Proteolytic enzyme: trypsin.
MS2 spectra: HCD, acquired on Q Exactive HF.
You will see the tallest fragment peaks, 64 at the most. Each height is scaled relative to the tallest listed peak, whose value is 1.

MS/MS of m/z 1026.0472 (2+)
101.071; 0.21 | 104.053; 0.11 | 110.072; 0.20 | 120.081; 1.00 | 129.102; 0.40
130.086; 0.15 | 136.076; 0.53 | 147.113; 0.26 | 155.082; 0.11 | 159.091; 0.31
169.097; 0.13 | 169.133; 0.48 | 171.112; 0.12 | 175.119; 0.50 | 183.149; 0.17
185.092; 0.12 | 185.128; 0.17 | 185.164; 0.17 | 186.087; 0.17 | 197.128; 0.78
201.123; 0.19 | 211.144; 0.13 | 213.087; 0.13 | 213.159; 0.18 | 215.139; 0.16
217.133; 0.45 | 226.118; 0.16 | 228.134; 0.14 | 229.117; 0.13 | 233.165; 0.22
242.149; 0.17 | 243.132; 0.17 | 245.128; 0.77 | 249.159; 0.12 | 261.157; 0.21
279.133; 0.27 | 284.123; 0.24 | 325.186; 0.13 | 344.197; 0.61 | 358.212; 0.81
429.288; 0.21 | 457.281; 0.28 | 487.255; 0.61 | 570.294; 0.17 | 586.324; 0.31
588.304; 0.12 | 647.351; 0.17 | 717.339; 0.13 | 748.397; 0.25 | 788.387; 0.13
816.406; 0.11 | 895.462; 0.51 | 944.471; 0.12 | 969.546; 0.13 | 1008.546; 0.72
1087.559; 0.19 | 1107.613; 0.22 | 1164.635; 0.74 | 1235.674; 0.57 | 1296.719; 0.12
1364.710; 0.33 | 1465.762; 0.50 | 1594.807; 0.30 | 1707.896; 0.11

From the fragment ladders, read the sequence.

Precursor m/z 1026.0472, charge 2+, neutral mass 2050.080 Da.

Stepping through the y ions from the C-terminus, beginning from water plus a proton (19.018):
y1 175.119: +156.101 = R
y ion 647.351: +472.232 = residues left unassigned
y ion 748.397: +101.046 = T
y ion 895.462: +147.065 = F
y ion 1008.546: +113.084 = L/I
y ion 1107.613: +99.067 = V
y ion 1164.635: +57.022 = G
y ion 1235.674: +71.039 = A
y ion 1364.710: +129.036 = E
y ion 1465.762: +101.052 = T
y ion 1594.807: +129.045 = E
y ion 1707.896: +113.089 = L/I
Delta mass, final y ion to intact peptide (MH+): 343.19 = residues left unassigned

The b-ion series, read from the N-terminus, with a start of 1.007 (one proton):
b2 197.128: +196.121 = a mass that would fit P + V
b3 344.197: +147.069 = F
b4 457.281: +113.084 = L/I
b5 586.324: +129.043 = E
b7 816.406: +230.082 = a mass that would fit E + T
b ion 944.471: +128.065 = a mass that would fit Q, or A + G

Putting the steps together: [196.121]FLETEAGVLFT[472.232]R. This is not a full sequence. L = Leu or Ile.

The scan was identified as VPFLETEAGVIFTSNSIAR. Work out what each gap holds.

196.121: VP, 196.121 by calculation
472.232: SNSIA, 472.228 by calculation
The whole peptide comes to 2050.074 Da, against 2050.080 measured.

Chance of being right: 99%
Fragment ions: imm. F (120.081), a2 (169.133), y1 (175.119), internal IA (185.128), internal VI-CO (185.164), b2 (197.128), internal SI (201.123), internal VI (213.159), internal LE-CO (215.139), internal PF-CO (217.133), internal AGV (228.134), internal FL-CO (233.165), internal LE (243.132), internal PF (245.128), internal FL (261.157), b3 (344.197), internal PFL (358.212), a4 (429.288), b4 (457.281), internal PFLE (487.255), b5 (586.324), internal PFLET (588.304), y6 (647.351), y7 (748.397), b7 (816.406), y8 (895.462), b9 (944.471), y9 (1008.546), y10 (1107.613), y11 (1164.635), y12 (1235.674), y13 (1364.710), y14 (1465.762), y15 (1594.807), y16 (1707.896)